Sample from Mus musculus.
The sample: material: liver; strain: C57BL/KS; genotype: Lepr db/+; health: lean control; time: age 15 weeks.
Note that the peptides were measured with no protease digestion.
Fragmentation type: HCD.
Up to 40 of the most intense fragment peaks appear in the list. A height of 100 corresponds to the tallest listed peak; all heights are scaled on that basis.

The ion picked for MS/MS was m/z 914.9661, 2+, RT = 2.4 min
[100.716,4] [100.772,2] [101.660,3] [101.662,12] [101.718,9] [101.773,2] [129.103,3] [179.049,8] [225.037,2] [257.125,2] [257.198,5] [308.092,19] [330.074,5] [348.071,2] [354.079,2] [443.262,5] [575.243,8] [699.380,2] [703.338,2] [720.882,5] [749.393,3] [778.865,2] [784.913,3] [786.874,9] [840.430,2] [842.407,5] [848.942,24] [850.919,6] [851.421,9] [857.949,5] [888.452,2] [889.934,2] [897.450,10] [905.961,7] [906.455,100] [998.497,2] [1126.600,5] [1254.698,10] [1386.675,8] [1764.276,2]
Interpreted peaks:
int. GAQ: 257.125
b_2: 257.198
b_4: 443.262
y_6: 575.243
b_7: 699.380
y_7: 703.338
b_14++: 720.882
b_15++: 749.393
b_16++: 784.913
y_16++: 786.874
b_17-NH3++: 840.430
y_17-NH3++: 842.407
b_17++: 848.942
y_17++: 850.919
y_17++ M+1: 851.421
y_9: 888.452
prec-H2O++: 905.961
prec-NH3++: 906.455
b_10: 998.497
b_11: 1126.600
b_12: 1254.698
y_14: 1386.675
Best hit: KKGEGAQNQGKKGEGAQN (confidence 0.98)
Precursor error: -0.6 ppm
Explained intensity: 71%
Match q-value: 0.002
Organism: Mus musculus
Neutral mass: 1827.918 Da
Residues the ladder does not order: G3-E4, G5-Q7, N8-Q9, G13-E14